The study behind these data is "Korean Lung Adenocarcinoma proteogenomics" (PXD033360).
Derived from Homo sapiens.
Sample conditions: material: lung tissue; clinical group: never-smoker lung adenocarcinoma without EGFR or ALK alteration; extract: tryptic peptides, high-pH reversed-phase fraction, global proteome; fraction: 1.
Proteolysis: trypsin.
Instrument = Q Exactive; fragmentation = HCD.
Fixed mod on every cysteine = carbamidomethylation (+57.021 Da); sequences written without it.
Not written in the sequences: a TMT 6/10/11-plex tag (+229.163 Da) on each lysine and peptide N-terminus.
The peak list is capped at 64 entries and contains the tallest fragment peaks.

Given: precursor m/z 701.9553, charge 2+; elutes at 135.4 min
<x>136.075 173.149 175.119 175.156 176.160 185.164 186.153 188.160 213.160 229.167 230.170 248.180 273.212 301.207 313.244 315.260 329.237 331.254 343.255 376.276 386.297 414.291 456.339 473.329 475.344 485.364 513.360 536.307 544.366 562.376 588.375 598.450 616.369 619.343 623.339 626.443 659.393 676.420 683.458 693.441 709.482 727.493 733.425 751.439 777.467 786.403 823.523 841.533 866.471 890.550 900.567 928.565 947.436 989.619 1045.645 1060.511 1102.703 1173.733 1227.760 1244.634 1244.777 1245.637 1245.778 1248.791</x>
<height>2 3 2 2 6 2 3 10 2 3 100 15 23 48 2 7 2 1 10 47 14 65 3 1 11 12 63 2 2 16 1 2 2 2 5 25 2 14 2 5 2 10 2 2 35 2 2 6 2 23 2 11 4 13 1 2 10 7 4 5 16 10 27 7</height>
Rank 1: ALVITNSVK (confident, 99%)
Bonds covered: 8 of 8
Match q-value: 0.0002
Protein: ATP-binding cassette sub-family C member 3 (ABCC3, O15438)
Peak labels: 185.164 is int. LV-28; 213.160 is int. LV; 230.170 is cleaved tag; 273.212 is a1; 301.207 is b1; 376.276 is y1; 386.297 is a2; 414.291 is b2; 475.344 is y2; 485.364 is a3; 513.360 is b3; 544.366 is y3-18; 562.376 is y3; 598.450 is a4; 626.443 is b4; 659.393 is y4-17; 676.420 is y4; 693.441 is p-17(2+); 709.482 is b5-18; 727.493 is b5; 777.467 is y5; 823.523 is b6-18; 841.533 is b6; 890.550 is y6; 900.567 is a7; 928.565 is b7; 989.619 is y7; 1102.703 is y8